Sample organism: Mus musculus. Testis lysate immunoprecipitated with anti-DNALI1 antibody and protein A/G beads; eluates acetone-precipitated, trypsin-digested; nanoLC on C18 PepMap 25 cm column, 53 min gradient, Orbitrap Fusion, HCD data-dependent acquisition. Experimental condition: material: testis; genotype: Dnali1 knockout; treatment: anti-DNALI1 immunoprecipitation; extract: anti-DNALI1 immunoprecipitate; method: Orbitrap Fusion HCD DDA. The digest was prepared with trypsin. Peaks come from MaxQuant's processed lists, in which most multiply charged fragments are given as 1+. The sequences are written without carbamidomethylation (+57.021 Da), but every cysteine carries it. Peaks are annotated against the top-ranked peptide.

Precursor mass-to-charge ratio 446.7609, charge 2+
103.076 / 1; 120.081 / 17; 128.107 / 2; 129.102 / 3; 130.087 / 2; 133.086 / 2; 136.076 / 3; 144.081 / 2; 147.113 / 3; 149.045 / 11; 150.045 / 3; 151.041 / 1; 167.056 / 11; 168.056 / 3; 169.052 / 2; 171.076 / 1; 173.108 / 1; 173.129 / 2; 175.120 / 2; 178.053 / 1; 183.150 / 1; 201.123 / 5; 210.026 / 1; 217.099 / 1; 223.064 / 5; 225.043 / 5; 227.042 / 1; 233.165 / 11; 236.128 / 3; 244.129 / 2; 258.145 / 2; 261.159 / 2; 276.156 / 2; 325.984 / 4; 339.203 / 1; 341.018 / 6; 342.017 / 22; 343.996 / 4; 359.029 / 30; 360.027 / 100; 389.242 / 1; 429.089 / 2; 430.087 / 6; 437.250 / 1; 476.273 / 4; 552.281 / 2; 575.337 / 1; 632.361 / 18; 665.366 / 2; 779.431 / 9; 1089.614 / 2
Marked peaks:
m/z 147.113: y1 +K
m/z 276.156: y2 +E
m/z 389.242: y3 +L
m/z 476.273: y4 +S
m/z 575.337: y5 +V
m/z 632.361: y6 +G
m/z 779.431: y7 +F
m/z 261.159: b2 +LF
m/z 129.102: y1-H2O
m/z 130.087: y1-NH3
m/z 258.145: y2-H2O
m/z 233.165: a2
m/z 244.129: internal GVS
m/z 120.081: imm. F
Suggested sequence: LFGVSLEK 99%
Mods: none
Theoretical neutral mass: 891.5066 Da
Precursor error: +0.8 ppm
Intensity explained: 23%
Bonds covered: 7 of 7
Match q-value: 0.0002
Neutral mass: 891.507 Da